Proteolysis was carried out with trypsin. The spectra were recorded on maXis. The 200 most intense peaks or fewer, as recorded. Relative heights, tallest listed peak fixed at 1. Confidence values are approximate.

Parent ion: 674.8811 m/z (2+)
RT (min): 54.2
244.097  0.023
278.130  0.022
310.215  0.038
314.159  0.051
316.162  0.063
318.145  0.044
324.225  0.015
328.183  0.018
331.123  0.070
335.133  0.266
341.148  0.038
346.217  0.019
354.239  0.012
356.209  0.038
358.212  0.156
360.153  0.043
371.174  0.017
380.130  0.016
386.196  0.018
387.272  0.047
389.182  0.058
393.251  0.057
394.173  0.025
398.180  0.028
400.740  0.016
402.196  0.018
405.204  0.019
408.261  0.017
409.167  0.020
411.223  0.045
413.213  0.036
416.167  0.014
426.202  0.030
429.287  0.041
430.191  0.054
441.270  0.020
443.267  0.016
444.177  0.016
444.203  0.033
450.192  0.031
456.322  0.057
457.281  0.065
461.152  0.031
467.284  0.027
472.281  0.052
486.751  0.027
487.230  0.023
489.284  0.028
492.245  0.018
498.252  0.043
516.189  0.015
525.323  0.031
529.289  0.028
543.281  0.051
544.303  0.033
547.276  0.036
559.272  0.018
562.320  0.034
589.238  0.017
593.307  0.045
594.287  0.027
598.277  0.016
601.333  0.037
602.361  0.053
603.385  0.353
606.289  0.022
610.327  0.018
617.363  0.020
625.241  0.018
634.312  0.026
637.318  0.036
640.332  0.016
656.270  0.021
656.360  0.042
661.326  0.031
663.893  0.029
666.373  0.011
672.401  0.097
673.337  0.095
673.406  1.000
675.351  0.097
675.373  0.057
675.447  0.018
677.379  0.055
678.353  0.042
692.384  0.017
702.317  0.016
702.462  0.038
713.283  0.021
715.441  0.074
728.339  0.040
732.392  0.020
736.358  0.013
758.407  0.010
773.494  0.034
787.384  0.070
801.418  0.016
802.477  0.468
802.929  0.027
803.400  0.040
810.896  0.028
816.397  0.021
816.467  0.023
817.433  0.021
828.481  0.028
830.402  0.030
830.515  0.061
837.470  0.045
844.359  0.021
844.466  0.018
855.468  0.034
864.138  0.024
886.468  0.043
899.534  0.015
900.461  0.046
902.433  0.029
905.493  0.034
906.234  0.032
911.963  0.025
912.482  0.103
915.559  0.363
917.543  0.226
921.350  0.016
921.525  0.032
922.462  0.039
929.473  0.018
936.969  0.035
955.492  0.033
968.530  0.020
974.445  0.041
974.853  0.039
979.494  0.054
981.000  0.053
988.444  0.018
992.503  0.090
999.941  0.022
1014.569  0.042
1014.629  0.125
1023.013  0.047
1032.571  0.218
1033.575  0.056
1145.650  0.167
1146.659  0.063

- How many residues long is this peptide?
  Number of residues: 12.

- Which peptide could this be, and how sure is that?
  GNYVISLSQLVR (almost certain)

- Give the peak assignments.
  m/z 335.133: b3
m/z 387.272: y3
m/z 602.361: y5
m/z 634.312: b6
m/z 666.373: p-NH3++
m/z 715.441: y6
m/z 802.477: y7
m/z 915.559: y8
m/z 1014.629: y9

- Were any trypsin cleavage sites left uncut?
  The peptide contains none.

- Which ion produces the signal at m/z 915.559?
  m/z 915.559 is assigned as y8, that is, the last 8 residues (ISLSQLVR), charge 1+.

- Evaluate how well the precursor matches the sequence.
  The calculated m/z equals 674.8828; accordingly, the error equals -2.5 ppm.

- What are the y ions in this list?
  y3, y5, y6, y7, y8 and y9.